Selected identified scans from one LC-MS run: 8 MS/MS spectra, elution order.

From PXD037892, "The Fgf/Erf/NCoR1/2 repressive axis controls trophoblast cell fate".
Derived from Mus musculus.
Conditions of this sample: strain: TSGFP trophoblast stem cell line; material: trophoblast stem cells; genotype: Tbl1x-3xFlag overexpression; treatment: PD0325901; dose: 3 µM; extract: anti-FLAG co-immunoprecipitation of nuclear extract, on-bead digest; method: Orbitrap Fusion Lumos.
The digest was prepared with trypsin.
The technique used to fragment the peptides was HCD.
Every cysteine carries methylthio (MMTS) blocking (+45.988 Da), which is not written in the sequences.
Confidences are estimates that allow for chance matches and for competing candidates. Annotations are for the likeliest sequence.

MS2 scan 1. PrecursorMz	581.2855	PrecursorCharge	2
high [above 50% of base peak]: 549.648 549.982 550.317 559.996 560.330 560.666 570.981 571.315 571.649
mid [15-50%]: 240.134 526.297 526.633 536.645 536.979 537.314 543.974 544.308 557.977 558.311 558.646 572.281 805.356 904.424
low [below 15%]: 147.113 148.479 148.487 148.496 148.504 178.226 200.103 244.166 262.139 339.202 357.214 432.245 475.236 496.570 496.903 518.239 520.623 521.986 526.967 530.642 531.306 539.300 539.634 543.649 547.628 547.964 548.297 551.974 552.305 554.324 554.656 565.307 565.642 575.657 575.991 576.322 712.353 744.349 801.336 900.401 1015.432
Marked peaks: 904.424 -> y8, 572.281 -> precursor-H2O^2+, 240.134 -> b2-H2O, 805.356 -> y7, 244.166 -> y2, 147.113 -> y1, 432.245 -> y4, 900.401 -> b8-H2O, 339.202 -> b3-H2O, 357.214 -> b3
Candidate: EKVEEDTSPK, probability 0.90

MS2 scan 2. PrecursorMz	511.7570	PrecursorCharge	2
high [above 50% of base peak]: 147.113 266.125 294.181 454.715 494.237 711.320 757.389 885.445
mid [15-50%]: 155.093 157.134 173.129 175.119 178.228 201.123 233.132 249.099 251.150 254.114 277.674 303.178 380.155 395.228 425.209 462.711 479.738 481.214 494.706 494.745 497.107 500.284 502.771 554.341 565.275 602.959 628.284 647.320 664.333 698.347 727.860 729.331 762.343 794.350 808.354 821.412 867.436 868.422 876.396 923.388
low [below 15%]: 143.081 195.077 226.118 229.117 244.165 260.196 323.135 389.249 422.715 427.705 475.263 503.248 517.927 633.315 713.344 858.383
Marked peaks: 147.113 -> y1, 885.445 -> y7, 757.389 -> y6, 294.181 -> y2, 266.125 -> b2, 711.320 -> b6-H2O, 868.422 -> y7-NH3, 729.331 -> b6, 628.284 -> b5, 395.228 -> y3, 249.099 -> b2-NH3, 481.214 -> b4, 876.396 -> b7, 867.436 -> y7-H2O, 503.248 -> precursor-NH3^2+, 858.383 -> b7-H2O
Candidate: HQNTFTFK, probability 0.99

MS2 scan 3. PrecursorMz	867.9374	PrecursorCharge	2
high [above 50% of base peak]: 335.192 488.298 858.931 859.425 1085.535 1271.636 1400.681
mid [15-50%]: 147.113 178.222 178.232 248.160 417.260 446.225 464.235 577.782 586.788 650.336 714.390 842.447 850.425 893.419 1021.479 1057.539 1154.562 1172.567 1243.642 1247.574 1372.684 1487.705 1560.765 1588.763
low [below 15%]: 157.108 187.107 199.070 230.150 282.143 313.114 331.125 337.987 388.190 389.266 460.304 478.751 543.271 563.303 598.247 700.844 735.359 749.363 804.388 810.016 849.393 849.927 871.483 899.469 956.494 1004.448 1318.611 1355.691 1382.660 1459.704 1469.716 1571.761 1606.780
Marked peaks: 1400.681 -> b13, 488.298 -> b4, 335.192 -> y3, 859.425 -> precursor-NH3^2+, 858.931 -> precursor-H2O^2+, 1085.535 -> b10, 1271.636 -> b12, 464.235 -> y4, 1247.574 -> y12, 248.160 -> y2, 1172.567 -> b11, 1243.642 -> a12, 842.447 -> b7, 147.113 -> y1, 1588.763 -> b15, 714.390 -> b6, 1372.684 -> a13, 1487.705 -> b14, 417.260 -> b3, 586.788 -> b11^2+, 577.782 -> b11-H2O^2+, 650.336 -> y6, 1154.562 -> b11-H2O, 893.419 -> y9, 1057.539 -> a10, 1560.765 -> y15-H2O, 1021.479 -> y10, 446.225 -> y4-H2O, 899.469 -> b8, 956.494 -> b9, 1318.611 -> y13, 230.150 -> y2-H2O, 543.271 -> b10^2+, 478.751 -> b9^2+, 187.107 -> internal SV, 563.303 -> y5, 1004.448 -> y10-NH3, 460.304 -> a4, 389.266 -> a3, 598.247 -> internal PEQGGE, 871.483 -> a8, 1382.660 -> b13-H2O, 735.359 -> b14-H2O^2+, 700.844 -> b13^2+, 331.125 -> internal GGES
Candidate: RFIAPEQGGESVESTK, probability 0.99

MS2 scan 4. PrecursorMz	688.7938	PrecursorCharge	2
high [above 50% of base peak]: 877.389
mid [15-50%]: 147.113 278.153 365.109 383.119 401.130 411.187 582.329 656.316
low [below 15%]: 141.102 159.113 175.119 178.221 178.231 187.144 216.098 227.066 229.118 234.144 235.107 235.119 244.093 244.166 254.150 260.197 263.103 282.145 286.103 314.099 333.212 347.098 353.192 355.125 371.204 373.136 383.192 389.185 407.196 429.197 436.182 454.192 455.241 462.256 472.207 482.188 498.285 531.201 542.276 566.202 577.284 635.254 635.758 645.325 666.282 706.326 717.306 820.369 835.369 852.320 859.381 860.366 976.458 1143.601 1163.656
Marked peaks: 877.389 -> y8, 383.119 -> b4-H2O, 147.113 -> y1, 401.130 -> b4, 976.458 -> y9, 820.369 -> y7, 706.326 -> y6, 333.212 -> y3, 577.284 -> y5, 482.188 -> b5-H2O, 860.366 -> y8-NH3, 314.099 -> b3, 462.256 -> y4, 227.066 -> b2, 373.136 -> a4, 286.103 -> a3, 859.381 -> y8-H2O
Candidate: (pyro)-QDSSVGNEDESVK, probability 0.99

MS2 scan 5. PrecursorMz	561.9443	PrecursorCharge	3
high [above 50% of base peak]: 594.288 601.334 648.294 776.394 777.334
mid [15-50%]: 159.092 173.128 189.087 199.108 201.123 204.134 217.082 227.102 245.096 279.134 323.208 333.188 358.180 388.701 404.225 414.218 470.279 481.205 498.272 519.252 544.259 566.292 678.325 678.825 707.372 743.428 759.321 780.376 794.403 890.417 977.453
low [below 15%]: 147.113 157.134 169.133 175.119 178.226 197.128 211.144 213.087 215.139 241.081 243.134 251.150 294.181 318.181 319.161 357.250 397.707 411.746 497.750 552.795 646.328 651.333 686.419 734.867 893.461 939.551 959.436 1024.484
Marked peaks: 777.334 -> y7, 594.288 -> b5, 648.294 -> y6, 776.394 -> b7-H2O, 977.453 -> y9, 404.225 -> y4, 707.372 -> b6, 519.252 -> y5, 794.403 -> b7, 173.128 -> internal IS-CO, 481.205 -> b4, 333.188 -> y3, 201.123 -> internal IS, 890.417 -> y8, 566.292 -> a5, 388.701 -> b7-H2O^2+, 759.321 -> y7-H2O, 251.150 -> b2, 243.134 -> internal IE, 175.119 -> y1, 215.139 -> internal IE-CO, 959.436 -> y9-H2O, 397.707 -> b7^2+
Candidate: HLDDLISIEEDAGTR, probability 0.99

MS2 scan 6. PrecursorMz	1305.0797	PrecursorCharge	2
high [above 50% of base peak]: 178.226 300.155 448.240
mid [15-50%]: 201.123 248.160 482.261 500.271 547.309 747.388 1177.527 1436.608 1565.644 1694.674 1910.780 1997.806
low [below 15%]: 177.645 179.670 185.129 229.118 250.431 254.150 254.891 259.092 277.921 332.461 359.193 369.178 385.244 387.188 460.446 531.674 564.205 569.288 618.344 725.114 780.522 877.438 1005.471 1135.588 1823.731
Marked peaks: 300.155 -> b3, 448.240 -> y4, 1177.527 -> y11, 482.261 -> b5-H2O, 248.160 -> y2, 201.123 -> internal IS, 500.271 -> b5, 547.309 -> y5, 747.388 -> y7, 618.344 -> y6, 1005.471 -> y9, 359.193 -> y3-H2O, 229.118 -> internal LD, 259.092 -> internal EE, 185.129 -> b2
Candidate: ALDISLSSEEEEEGDEEEAVAETK, probability 0.85

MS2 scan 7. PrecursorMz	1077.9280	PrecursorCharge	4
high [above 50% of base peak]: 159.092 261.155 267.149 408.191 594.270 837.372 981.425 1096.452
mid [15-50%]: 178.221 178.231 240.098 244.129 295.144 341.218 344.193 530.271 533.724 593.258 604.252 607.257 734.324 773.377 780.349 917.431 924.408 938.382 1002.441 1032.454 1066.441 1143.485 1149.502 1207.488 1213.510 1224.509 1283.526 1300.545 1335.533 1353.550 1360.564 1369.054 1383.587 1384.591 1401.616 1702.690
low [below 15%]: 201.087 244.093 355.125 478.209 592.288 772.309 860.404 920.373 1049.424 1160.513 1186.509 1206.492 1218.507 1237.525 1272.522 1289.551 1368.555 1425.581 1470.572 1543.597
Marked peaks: 594.270 -> y4, 981.425 -> y8, 159.092 -> immonium W, 1096.452 -> y9, 408.191 -> y3, 837.372 -> y6, 261.155 -> y2, 267.149 -> a2, 1066.441 -> b9, 1207.488 -> y10-NH3, 917.431 -> y8-CH4SO, 1213.510 -> b10, 530.271 -> y4-CH4SO, 938.382 -> b8, 1032.454 -> y9-CH4SO, 1224.509 -> y10, 1369.054 -> b23^2+ isotope, 780.349 -> y5, 295.144 -> b2, 1384.591 -> b12-H2O isotope, 1383.587 -> b12-H2O, 1300.545 -> b11, 1353.550 -> y11, 344.193 -> y3-CH4SO, 924.408 -> y7, 244.129 -> y2-NH3, 773.377 -> y6-CH4SO, 533.724 -> b9^2+, 607.257 -> b10^2+, 734.324 -> b6, 1002.441 -> b9-CH4SO, 1335.533 -> y11-H2O, 1702.690 -> b14, 1368.555 -> b23^2+, 244.093 -> internal QD, 1160.513 -> y10-CH4SO, 920.373 -> b8-H2O, 1049.424 -> b9-NH3, 860.404 -> y7-CH4SO, 1289.551 -> y11-CH4SO, 1218.507 -> b20^2+, 1206.492 -> y10-H2O, 201.087 -> internal AE
Candidate: FFTSHNGM(ox)QFSTWDNDNDKFEGNCAEQDGSGWWM(ox)NK, probability 0.99

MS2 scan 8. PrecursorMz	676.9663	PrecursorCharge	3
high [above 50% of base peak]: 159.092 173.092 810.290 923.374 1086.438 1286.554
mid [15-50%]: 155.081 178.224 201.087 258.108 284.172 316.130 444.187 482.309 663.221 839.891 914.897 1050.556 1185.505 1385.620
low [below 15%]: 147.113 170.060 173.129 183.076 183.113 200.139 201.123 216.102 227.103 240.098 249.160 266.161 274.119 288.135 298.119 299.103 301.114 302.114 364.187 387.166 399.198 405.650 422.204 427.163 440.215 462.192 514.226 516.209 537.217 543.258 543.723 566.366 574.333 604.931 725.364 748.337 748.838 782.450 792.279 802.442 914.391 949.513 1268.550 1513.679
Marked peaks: 810.290 -> y6, 1086.438 -> y8, 159.092 -> immonium W, 173.092 -> a2, 923.374 -> y7, 1286.554 -> y10, 663.221 -> y5, 201.087 -> b2, 284.172 -> y2, 1185.505 -> y9, 444.187 -> internal WEQ, 316.130 -> internal EW, 1385.620 -> y11, 914.897 -> y14^2+, 258.108 -> internal EQ, 748.838 -> y12-H2O^2+ isotope, 201.123 -> internal VT, 748.337 -> y12-H2O^2+, 792.279 -> y6-H2O, 387.166 -> b3, 288.135 -> internal EW-CO, 543.723 -> y8^2+, 516.209 -> b4, 514.226 -> y4, 543.258 -> internal WEQV, 399.198 -> y3, 298.119 -> internal EW-H2O, 183.076 -> b2-H2O, 240.098 -> internal EQ-H2O, 173.129 -> internal VT-CO, 405.650 -> y6^2+, 183.113 -> internal VT-H2O, 147.113 -> y1, 1268.550 -> y10-H2O, 462.192 -> y7^2+, 266.161 -> y2-H2O, 1513.679 -> y12, 364.187 -> internal TVY
Candidate: AEWEQVTVYLFCDDHK, probability 0.99